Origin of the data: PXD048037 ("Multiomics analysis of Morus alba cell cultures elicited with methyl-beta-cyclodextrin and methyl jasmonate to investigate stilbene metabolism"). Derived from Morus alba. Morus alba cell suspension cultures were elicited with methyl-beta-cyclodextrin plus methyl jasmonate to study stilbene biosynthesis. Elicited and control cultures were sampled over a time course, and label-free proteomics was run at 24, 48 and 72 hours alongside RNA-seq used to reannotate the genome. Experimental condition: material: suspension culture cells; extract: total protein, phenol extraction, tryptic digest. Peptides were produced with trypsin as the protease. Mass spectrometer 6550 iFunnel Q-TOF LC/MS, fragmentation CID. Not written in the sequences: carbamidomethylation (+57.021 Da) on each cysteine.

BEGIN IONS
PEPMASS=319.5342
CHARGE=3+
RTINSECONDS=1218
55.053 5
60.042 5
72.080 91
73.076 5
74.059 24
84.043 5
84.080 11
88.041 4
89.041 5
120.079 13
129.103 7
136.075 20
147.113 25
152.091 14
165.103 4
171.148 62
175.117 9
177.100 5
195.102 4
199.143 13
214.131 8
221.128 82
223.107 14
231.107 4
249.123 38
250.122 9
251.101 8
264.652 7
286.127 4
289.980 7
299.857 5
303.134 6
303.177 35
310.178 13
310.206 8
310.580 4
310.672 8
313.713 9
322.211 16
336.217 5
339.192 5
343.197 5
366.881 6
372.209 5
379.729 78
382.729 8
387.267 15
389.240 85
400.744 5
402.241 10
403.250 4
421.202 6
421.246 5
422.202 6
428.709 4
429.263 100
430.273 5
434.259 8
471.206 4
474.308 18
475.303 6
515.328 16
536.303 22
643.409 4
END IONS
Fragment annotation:
175.117  y1
303.177  y3
152.091  y3++
402.241  y4
515.328  y5
643.409  y6
322.211  y6++
379.729  y7++
429.263  y8++
199.143  b2
382.729  b8-H2O++
171.148  a2
343.197  int. VDK
72.080  Imm-V
84.080  Imm-K-NH3
Hits: {"VVDKLVGAR": "very strong"}
Modified residues: none
Chemical formula: C42H77N13O12
Monoisotopic mass: 955.5815 Da
Intensity explained: 45%
Backbone bonds with an ion: 7 of 8
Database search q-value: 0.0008
Source protein: Thioredoxin H-type 1 (L484_021898, W9S3Z3)
Neutral mass: 955.581 Da